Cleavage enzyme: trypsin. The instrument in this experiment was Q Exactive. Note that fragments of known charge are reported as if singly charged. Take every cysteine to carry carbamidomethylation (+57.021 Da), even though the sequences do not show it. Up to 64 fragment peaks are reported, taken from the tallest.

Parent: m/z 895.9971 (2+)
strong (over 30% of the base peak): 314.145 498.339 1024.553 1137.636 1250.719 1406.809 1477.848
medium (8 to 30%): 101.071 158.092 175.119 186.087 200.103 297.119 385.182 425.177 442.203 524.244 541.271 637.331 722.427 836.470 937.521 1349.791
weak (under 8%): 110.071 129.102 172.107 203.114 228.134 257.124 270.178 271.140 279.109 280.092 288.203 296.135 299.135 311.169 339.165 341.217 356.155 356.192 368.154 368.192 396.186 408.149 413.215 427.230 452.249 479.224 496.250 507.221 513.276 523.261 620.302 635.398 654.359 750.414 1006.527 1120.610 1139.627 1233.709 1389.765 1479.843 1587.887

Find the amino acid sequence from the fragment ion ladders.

In neutral form, the 2+ precursor at m/z 895.9971 has a mass of 1789.980 Da.

y ladder from the C-terminus, baseline water + proton = 19.018:
y1 175.119: +156.101 = R
y2 288.203: +113.084 = L/I
y4 498.339: +210.136 = a gap, perhaps L/I + P
y5 635.398: +137.059 = H
y6 722.427: +87.029 = S
y7 836.470: +114.043 = N
y8 937.521: +101.051 = T
y9 1024.553: +87.032 = S
y10 1137.636: +113.083 = L/I
y11 1250.719: +113.083 = L/I
y12 1349.791: +99.072 = V
y13 1406.809: +57.018 = G
y14 1477.848: +71.039 = A
Mass difference, last y ion to MH+: 313.14 = unidentified residues

The b ions, taken from the N-terminus, build up from a proton (1.007):
b2 186.087: +185.080 = a gap, perhaps A + N, or G + Q
b3 314.145: +128.058 = Q
b4 385.182: +71.037 = A
b5 442.203: +57.021 = G
b6 541.271: +99.068 = V
b7 654.359: +113.088 = L/I

Combined: [185.080 Da]QAGVLLSTNSH[210.136 Da]LR. These steps give only the mass of each gap. L stands for leucine or isoleucine, which have the same mass.

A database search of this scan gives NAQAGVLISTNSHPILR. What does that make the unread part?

185.080 = NA (calculated 185.080)
210.136 = PI (calculated 210.137)
Its calculated mass is 1789.980 Da, and the precursor gives 1789.980.

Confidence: very high
Peaks accounted for: 175.12 y1 | 288.20 y2 | 498.34 y4 | 635.40 y5 | 722.43 y6 | 836.47 y7 | 937.52 y8 | 1024.55 y9 | 1137.64 y10 | 1250.72 y11 | 1349.79 y12 | 1406.81 y13 | 1477.85 y14 | 186.09 b2 | 314.15 b3 | 385.18 b4 | 442.20 b5 | 541.27 b6 | 654.36 b7 | 1120.61 y10-NH3 | 1587.89 y15-H2O | 296.14 b3-H2O | 297.12 b3-NH3 | 368.15 b4-NH3 | 425.18 b5-NH3 | 523.26 b6-H2O | 524.24 b6-NH3 | 637.33 b7-NH3 | 750.41 b8-NH3 | 158.09 a2 | 513.28 a6 | 172.11 int(AQ-CO) | 200.10 int(AQ) | 228.13 int(AGV) | 257.12 int(QAG) | 270.18 int(GVL) | 271.14 int(AQA) | 341.22 int(AGVL) | 356.19 int(QAGV) | 101.07 immonium Q | 110.07 immonium H